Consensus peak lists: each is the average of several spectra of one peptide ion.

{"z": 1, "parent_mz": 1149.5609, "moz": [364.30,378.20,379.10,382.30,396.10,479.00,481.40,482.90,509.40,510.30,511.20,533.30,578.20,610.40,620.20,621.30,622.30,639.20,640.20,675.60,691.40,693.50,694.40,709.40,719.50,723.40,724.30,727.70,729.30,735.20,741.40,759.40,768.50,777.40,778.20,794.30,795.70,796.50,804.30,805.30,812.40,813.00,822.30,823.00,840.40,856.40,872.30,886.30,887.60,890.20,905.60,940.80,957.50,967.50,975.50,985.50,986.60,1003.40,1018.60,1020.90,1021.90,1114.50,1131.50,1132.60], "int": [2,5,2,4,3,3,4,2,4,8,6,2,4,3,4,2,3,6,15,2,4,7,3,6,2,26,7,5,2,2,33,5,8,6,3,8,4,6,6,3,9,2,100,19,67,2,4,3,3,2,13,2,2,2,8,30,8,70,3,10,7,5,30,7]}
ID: MLHEETVYK - 0.99
Matched intensity: 64% | Organism: Escherichia coli | Residues the ladder does not order: M1-L2, H3-E5
Fragment annotation:
y(7): 905.60
b(5): 640.20
b(6): 741.40
b(7): 840.40
b(8): 1003.40
b(6)-H2O: 723.40
b(7)-H2O: 822.30
b(8)-H2O: 985.50
a(7): 812.40
parent-H2O: 1131.50
b(6)-H2O M+1: 724.30
b(8)-H2O M+1: 986.60

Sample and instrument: Sample from Escherichia coli. Which fragmentation method? CID. Fragment masses are of low resolution, good to about 0.5 m/z.